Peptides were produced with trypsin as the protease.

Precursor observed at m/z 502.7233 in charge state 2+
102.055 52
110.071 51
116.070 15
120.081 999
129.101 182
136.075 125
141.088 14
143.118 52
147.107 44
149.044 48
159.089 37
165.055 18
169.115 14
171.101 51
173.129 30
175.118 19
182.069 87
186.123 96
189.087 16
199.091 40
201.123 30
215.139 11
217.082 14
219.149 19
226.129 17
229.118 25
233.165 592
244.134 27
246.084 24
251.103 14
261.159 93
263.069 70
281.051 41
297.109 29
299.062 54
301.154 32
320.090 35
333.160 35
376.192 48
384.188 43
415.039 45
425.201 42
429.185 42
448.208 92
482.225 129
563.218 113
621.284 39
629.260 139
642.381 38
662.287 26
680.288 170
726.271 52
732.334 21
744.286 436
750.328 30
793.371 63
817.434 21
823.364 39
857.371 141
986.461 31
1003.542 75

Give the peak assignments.
- 297.109: y2+ +DY
- 425.201: y3+ +K
- 482.225: y4+ +G
- 629.260: y5+ +M[Oxidation]
- 744.286: y6+ +D
- 857.371: y7+ +L
- 429.185: y7++
- 261.159: b2+ +FL
- 376.192: b3+ +D
- 823.364: b7+
- 680.288: y6-CH4SO+
- 726.271: y6-H2O+
- 793.371: y7-CH4SO+
- 233.165: a2+
- 186.123: internal GK
- 201.123: internal LD-CO
- 229.118: internal LD
- 263.069: internal DM[Oxidation]
- 320.090: internal DM[Oxidation]G
- 333.160: internal M[Oxidation]GK
- 120.081: imm F
- 136.075: imm Y

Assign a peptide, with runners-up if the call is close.
FLDM[Oxidation]GKDY [almost certain, 99%]

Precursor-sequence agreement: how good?
Error 0.0 ppm vs. calculated m/z 502.7233.

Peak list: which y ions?
y2, y3, y4, y5, y6 and y7.